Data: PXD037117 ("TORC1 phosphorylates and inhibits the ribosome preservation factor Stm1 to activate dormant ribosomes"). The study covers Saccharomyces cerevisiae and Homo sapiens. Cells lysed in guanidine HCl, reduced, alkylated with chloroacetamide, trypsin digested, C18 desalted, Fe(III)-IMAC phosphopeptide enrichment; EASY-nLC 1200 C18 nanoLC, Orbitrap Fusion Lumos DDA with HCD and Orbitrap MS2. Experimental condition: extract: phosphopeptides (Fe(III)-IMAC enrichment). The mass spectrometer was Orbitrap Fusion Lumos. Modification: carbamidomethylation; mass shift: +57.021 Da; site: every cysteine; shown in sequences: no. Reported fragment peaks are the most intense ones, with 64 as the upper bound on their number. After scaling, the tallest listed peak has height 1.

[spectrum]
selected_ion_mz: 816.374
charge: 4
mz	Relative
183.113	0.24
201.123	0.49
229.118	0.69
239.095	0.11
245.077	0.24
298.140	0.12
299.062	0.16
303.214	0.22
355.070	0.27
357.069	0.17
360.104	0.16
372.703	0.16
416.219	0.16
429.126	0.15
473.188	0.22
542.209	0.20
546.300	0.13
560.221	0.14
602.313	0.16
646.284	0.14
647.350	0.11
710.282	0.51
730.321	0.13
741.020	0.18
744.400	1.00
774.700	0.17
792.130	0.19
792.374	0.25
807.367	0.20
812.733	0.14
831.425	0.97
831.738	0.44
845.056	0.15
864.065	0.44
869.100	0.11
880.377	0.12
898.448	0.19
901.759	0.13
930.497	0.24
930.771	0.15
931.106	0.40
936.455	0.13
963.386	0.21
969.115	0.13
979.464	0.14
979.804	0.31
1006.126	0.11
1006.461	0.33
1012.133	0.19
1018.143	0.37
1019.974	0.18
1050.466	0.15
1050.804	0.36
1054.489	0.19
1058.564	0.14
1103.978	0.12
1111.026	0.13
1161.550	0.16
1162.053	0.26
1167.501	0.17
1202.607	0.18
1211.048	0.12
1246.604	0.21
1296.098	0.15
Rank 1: LDEDSIGLTLS[Phospho]PDKDHEDGSQVSPTQDRK (prob. 98%)
Bond coverage: 18 of 28
Precursor neutral mass: 3261.467 Da
Order not fixed by the main ion series: T9-S11, P12-D15, H16-D18, G19-S20, Q26-D27, R28-K29
Peak identities: 744.400 -> y6 | 831.425 -> y7 | 229.118 -> b2 | 201.123 -> a2 | 864.065 -> y23^3+ | 931.106 -> y25^3+ isotope | 1050.804 -> y28^3+ isotope | 1162.053 -> y21-98^2+ isotope | 792.374 -> y14^2+ | 930.497 -> y8 | 245.077 -> internal DE | 473.188 -> b4 | 303.214 -> y2 | 1246.604 -> y23-98^2+ | 542.209 -> b5-18 | 807.367 -> y21^3+ | 1012.133 -> y27^3+ | 1054.489 -> y19-98^2+ | 1019.974 -> y18^2+ | 1202.607 -> y11 | 360.104 -> internal DED | 372.703 -> y6^2+ | 1161.550 -> y21-98^2+ | 416.219 -> y7^2+ | 930.771 -> y25^3+ | 845.056 -> y22^3+ | 1050.466 -> y28^3+ | 560.221 -> b5 | 1058.564 -> y9 | 969.115 -> y26^3+ | 901.759 -> y24^3+ | 1111.026 -> y20-98^2+ | 730.321 -> b7 | 546.300 -> y4 | 1211.048 -> b23-98^2+ | 647.350 -> y5